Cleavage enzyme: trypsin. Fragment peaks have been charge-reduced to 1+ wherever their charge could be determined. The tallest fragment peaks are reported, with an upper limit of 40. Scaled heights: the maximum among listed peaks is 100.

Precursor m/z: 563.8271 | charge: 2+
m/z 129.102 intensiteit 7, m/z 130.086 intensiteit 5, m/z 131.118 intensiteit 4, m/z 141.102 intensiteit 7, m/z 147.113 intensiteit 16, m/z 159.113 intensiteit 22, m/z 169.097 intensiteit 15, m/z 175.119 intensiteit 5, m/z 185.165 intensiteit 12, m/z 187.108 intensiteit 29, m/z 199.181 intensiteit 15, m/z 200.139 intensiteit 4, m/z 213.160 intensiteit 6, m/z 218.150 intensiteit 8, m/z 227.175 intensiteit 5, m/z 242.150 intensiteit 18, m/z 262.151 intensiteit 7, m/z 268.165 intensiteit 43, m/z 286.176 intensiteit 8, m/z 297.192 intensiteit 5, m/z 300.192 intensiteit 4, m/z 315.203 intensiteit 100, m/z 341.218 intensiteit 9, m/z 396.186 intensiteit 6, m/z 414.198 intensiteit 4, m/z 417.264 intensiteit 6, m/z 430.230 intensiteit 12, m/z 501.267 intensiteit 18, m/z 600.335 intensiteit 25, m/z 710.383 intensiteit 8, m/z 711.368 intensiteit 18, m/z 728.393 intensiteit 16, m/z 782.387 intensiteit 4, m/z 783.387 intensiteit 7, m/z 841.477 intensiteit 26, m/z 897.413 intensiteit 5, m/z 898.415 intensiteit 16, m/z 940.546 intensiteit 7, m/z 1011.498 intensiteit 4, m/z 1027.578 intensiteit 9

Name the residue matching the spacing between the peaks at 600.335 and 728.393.
The match is glutamine (Q): gap 128.058, residue mass 128.059.

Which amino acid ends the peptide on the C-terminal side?
Lysine, i.e. K.

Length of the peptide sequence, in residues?
11 residues long.

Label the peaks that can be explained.
y1 (147.113), y2 (218.150), y3 (315.203), y4 (430.230), y5 (501.267), y6 (600.335), y7 (728.393), y8 (841.477), y9 (940.546), y10 (1027.578), b2 (187.108), b3 (286.176), y1-H2O (129.102), y1-NH3 (130.086), y2-H2O (200.139), y3-H2O (297.192), y7-H2O (710.383), y7-NH3 (711.368), b2-H2O (169.097), b3-H2O (268.165), a2 (159.113), int(VL-CO) (185.165), int(VL) (213.160), int(LQ) (242.150), int(SVL) (300.192), int(VLQ) (341.218), int(QVAD) (414.198)

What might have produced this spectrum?
- VSVLQVADPAK [99%]

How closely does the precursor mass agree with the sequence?
By calculation the m/z is 563.8270, which means an error of +0.2 ppm.

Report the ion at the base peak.
m/z 315.203 corresponds to y3, i.e. the last 3 residues (PAK), charge 1+.

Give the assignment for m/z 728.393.
mz=728.393; ion=y7; description=the last 7 residues (QVADPAK), charge 1+

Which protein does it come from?
Pre-rRNA-processing protein TSR1 homolog (LOC118262148, A0A9R0E2N4, Spodoptera frugiperda), residues 329 to 339; the same sequence is also encoded elsewhere (other genes: 2).